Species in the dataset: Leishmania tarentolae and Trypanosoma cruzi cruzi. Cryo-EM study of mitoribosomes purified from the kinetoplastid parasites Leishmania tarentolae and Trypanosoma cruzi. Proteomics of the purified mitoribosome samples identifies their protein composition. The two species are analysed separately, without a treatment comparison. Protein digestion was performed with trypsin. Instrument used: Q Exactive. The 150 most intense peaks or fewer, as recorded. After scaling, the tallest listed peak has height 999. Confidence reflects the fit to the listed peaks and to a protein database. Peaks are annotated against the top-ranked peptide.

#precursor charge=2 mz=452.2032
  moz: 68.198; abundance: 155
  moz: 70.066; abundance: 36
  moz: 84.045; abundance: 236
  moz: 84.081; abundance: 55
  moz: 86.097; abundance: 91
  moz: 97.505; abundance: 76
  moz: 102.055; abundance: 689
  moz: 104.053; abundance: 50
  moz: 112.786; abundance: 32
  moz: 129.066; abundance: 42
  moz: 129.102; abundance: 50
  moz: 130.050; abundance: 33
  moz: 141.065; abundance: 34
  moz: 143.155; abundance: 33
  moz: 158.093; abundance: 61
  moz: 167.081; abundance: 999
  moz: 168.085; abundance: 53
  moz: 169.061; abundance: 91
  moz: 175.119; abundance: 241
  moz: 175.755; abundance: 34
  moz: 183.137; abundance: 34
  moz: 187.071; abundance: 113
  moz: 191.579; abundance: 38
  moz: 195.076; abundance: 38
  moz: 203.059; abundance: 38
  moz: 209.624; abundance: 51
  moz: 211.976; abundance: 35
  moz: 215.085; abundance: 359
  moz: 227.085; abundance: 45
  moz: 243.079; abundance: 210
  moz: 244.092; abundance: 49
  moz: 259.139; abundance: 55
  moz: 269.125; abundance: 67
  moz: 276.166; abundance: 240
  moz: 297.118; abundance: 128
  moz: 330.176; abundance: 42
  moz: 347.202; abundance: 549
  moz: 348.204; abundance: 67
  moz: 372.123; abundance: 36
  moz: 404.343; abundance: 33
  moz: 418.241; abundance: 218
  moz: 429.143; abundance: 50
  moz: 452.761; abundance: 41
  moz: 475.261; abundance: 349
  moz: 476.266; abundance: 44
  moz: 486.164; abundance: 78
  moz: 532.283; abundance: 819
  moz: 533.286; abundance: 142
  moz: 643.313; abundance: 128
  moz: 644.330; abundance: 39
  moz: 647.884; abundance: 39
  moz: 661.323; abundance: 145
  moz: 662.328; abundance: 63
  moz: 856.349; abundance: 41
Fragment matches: a1 = 84.05, Imm-E = 102.06, Imm-M = 104.05, internal GA = 129.07, y1-17 = 158.09, internal EG-18 = 169.06, y1 = 175.12, internal EG = 187.07, y4^2 = 209.62, a2 = 215.09, b2 = 243.08, internal EGG = 244.09, y2-17 = 259.14, y2 = 276.17, y3-17 = 330.18, y3 = 347.20, y3 M+1 = 348.20, b3 = 372.12, y4 = 418.24, b4 = 429.14, y5 = 475.26, y5 M+1 = 476.27, b5 = 486.16, y6 = 532.28, y6 M+1 = 533.29, y7-18 = 643.31, y7 = 661.32, y7 M+1 = 662.33
Best match: [Gln->pyro-Glu]-QMEGGAATR (0.99)
Mods: cyclisation to pyroglutamate on the N-terminus; Monoisotopic mass: 902.3916 Da; Matched intensity: 69%; Bonds covered: 7 of 8; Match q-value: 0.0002; Precursor neutral mass: 902.392 Da; Residues the ladder does not order: Q1-M2